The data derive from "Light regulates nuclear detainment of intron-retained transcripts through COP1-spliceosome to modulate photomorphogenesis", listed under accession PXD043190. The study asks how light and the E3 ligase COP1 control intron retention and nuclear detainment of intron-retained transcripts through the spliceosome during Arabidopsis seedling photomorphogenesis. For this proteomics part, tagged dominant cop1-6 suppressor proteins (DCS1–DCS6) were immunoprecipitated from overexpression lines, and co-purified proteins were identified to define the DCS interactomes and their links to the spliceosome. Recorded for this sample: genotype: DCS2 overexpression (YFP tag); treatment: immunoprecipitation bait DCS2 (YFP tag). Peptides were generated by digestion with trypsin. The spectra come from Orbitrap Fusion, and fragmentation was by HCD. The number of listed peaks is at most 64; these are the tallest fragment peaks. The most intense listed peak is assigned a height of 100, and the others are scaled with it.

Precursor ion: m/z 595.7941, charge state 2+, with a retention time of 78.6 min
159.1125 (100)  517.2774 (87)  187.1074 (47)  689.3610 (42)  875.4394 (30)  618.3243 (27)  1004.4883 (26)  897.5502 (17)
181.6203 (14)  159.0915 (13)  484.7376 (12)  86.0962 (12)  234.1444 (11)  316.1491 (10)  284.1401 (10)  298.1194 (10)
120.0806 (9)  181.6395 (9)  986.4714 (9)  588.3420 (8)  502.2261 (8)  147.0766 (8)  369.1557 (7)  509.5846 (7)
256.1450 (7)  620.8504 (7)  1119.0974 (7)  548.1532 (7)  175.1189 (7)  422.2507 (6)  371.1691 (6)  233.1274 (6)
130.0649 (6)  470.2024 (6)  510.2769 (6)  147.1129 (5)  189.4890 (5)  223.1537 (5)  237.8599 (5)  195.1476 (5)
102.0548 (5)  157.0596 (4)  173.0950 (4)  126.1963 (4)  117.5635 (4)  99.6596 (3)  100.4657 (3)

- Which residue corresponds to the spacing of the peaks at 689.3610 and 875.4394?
  A difference of 186.0784 is observed; it matches tryptophan (W), residue mass 186.0793.

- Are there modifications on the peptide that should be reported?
  No modification to report.

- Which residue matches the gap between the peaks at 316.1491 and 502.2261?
  The gap equals 186.0770 and corresponds to tryptophan (W), which has a residue mass of 186.0793.

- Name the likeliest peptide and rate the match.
  - SVEWATPWSK	99%

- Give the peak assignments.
  102.0548: imm(E)
147.1129: y1
159.0915: imm(W)
159.1125: a2
187.1074: b2
234.1444: y2
256.1450: internal PW-CO
284.1401: internal PW
316.1491: b3
371.1691: internal PWS
502.2261: b4
517.2774: y4
618.3243: y5
689.3610: y6
875.4394: y7
986.4714: y8-H2O
1004.4883: y8

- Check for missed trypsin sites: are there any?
  There are none.

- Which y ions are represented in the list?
  y1, y2, y4, y5, y6, y7 and y8.

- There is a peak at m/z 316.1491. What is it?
  The ion observed at m/z 316.1491 is b3. It represents the first 3 residues (SVE), charge 1+.